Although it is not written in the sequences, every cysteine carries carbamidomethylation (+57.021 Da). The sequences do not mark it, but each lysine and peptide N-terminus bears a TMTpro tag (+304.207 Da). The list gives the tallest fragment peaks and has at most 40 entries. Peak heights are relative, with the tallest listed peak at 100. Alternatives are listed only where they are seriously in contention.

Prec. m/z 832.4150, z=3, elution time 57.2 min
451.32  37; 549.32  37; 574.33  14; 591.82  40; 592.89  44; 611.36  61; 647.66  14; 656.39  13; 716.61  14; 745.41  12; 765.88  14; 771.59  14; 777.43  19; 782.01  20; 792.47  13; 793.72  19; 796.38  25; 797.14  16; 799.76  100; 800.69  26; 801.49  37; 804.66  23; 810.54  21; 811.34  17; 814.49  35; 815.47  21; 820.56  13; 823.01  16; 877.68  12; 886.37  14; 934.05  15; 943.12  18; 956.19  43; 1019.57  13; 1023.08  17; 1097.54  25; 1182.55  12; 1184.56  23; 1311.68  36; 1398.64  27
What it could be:
1. ETLEAGNYESPM(+15.99)ELCK (fairly high, 90%)
Matched intensity: 44%; Source protein: PH-interacting protein (PHIP, Q8WWQ0); Neutral mass: 2494.223 Da; Residues the ladder does not order: E1-E4, A5-N7, P11-E13
Interpreted peaks: 451.32 y(1), 549.32 y(6)++, 591.82 b(8)++, 592.89 y(7)++, 611.36 y(2), 656.39 b(9)++, 777.43 b(4), 886.37 b(13)++, 934.05 b(14)-H2O++, 943.12 b(14)++, 1019.57 b(7), 1097.54 y(6), 1182.55 b(8), 1184.56 y(7), 1311.68 b(9), 1398.64 b(10)

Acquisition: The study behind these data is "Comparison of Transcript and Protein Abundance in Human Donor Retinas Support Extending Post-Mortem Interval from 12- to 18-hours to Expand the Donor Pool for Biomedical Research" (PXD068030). This one is from Homo sapiens. Experimental condition: material: retina (macular punch inferior to fovea); mixed in multiplex: post-mortem interval 12 h and 18 h, 7 donors; fraction: high pH fraction 20% acetonitrile. Protease for the digest: trypsin. Data were collected with CID fragmentation on Orbitrap Eclipse. Fragment m/z values are accurate only to about 0.5.